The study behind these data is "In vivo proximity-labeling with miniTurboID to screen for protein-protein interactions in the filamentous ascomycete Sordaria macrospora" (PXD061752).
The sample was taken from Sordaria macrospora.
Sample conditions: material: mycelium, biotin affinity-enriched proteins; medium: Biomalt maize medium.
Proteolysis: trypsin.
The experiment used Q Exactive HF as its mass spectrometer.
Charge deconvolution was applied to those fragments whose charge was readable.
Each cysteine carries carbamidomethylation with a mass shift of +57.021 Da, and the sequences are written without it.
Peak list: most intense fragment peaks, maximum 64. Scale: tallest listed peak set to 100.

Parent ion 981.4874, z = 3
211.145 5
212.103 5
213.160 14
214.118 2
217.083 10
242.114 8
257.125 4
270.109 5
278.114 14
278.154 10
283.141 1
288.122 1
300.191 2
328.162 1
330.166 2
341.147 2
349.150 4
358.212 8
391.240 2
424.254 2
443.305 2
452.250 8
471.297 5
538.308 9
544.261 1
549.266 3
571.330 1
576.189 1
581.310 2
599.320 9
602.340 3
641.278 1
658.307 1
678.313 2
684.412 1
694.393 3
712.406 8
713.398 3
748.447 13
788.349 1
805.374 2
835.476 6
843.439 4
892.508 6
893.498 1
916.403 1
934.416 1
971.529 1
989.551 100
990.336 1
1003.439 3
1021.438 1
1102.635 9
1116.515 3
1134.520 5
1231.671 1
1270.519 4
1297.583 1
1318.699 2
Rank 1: VLSEDNFESLYNAAASEIPGSPIFIMK (prob. 0.99)
PTMs: none
Elemental formula: C133H204N30O43S
Error: -0.5 ppm
Matched intensity: 86%
Cleavages seen: 19 of 26
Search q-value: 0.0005
Taxon: Sordaria macrospora
Neutral mass: 2941.440 Da
Residues the ladder does not order: V1-L2, E4-D5, N12-A15, P22-I23, M26-K27
Annotated peaks:
211.145 5 IP internal
212.103 5 ?
213.160 14 b2
214.118 2 AAA internal
217.083 10 SE internal
242.114 8 PGS internal
257.125 4 NAA internal
270.109 5 ASE-18 internal
278.114 14 YN internal
278.154 10 y2
283.141 1 ?
288.122 1 ASE internal
300.191 2 b3
328.162 1 NAAA internal
330.166 2 LSE internal
341.147 2 ?
349.150 4 YNA internal
358.212 8 PIF internal
391.240 2 y3
424.254 2 ?
443.305 2 ?
452.250 8 PGSPI internal
471.297 5 PIFI internal
538.308 9 y4
544.261 1 b5
549.266 3 ?
571.330 1 ?
576.189 1 ?
581.310 2 ?
599.320 9 PGSPIF internal
602.340 3 PIFIM internal
641.278 1 b6-17
658.307 1 b6
678.313 2 ?
684.412 1 ?
694.393 3 ?
712.406 8 ?
713.398 3 ?
748.447 13 y6
788.349 1 b7-17
805.374 2 b7
835.476 6 y7
843.439 4 ?
892.508 6 y8
893.498 1 ?
916.403 1 b8-18
934.416 1 b8
971.529 1 y9-18
989.551 100 y9
990.336 1 ?
1003.439 3 b9-18
1021.438 1 b9
1102.635 9 y10
1116.515 3 b10-18
1134.520 5 b10
1231.671 1 y11
1270.519 4 ?
1297.583 1 b11
1318.699 2 y12